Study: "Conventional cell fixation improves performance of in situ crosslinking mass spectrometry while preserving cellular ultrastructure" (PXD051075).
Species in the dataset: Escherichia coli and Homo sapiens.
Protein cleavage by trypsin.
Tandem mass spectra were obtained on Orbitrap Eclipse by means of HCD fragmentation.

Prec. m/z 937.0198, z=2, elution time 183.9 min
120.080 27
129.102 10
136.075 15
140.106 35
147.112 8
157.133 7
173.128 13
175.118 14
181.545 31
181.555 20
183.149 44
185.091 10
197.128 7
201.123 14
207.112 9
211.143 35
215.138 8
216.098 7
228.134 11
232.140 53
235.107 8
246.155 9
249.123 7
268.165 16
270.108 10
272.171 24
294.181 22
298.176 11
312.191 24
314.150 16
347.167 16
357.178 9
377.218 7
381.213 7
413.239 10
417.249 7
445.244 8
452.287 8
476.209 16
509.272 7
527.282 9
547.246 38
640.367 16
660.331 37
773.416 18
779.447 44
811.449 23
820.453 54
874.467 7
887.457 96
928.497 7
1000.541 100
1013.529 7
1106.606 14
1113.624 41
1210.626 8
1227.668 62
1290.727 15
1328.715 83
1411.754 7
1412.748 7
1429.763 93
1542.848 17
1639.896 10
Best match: SIDPGLK[+56.0262]EDTLQFLIK (prob. 0.40)
Labelled peaks: 147.112 = y(1) | 1106.606 = y(9) | 1290.727 = y(10) | 779.447 = y(13)++ | 201.123 = b(2) | 129.102 = y(1)-H2O | 173.128 = a(2) | 928.497 = precursor-NH3++ | 120.080 = imm F